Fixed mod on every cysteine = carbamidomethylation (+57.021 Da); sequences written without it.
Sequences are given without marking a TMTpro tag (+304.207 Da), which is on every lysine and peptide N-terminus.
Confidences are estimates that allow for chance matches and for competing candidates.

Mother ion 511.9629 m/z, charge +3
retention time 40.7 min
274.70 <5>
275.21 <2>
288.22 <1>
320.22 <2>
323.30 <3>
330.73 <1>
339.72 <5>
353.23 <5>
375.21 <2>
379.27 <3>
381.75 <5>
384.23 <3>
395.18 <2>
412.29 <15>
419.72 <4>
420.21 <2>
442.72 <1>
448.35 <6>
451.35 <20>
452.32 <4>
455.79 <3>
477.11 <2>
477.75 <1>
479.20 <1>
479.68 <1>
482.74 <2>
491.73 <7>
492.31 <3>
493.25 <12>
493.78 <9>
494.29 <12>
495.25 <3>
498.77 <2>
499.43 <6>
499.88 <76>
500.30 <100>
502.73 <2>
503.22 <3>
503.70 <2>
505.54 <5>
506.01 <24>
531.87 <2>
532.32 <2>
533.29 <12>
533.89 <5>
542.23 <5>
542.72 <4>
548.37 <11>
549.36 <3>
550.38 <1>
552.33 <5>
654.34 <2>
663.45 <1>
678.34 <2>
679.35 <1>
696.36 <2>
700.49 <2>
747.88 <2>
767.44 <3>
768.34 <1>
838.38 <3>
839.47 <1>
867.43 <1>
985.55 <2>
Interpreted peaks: 451.35 -> y1 +K, 552.33 -> y2 +T, 696.36 -> y4 +GS, 654.34 -> b3 +AYD, 838.38 -> b5 +IA, 419.72 -> b5²⁺, 448.35 -> b6²⁺ +G, 491.73 -> b7²⁺ +S, 533.29 -> b8-H2O²⁺, 506.01 -> prec-H2O³⁺, 452.32 -> y1 M+1, 839.47 -> b5 M+1
Sequence: AYDIAGSTK - 90%
Modified residues: only the fixed ones
Elemental formula: C56[13C]14H114N12[15N]4O21
Theoretical neutral mass: 1532.8696 Da
Precursor mass error: -1.7 ppm
Explained intensity: 20%
Backbone bonds with an ion: 5 of 8
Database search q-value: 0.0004
Species: Homo sapiens
Observed mass: 1532.867 Da
Residues the ladder does not order: A1-D3, I4-A5

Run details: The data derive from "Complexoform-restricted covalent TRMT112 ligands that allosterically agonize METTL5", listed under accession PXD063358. Species sampled: Homo sapiens. Sample details: strain: Ramos; material: cells; extract: streptavidin enrichment of probe-labelled proteins (protein-directed ABPP); method: TMT multiplex, MS3, Orbitrap; multiplexed conditions: DMSO or competitors FWG-1A, FWG-1B, FWG-2A, FWG-2B (50 µM, 3 h) followed by alkyne probes FWG-3A, FWG-3B, FWG-4A, FWG-4B (10 µM, 1 h); fraction: 07. The proteins had been digested by trypsin. Peptides were fragmented with CID. Fragments were measured at unit resolution, so match them within 0.5 m/z.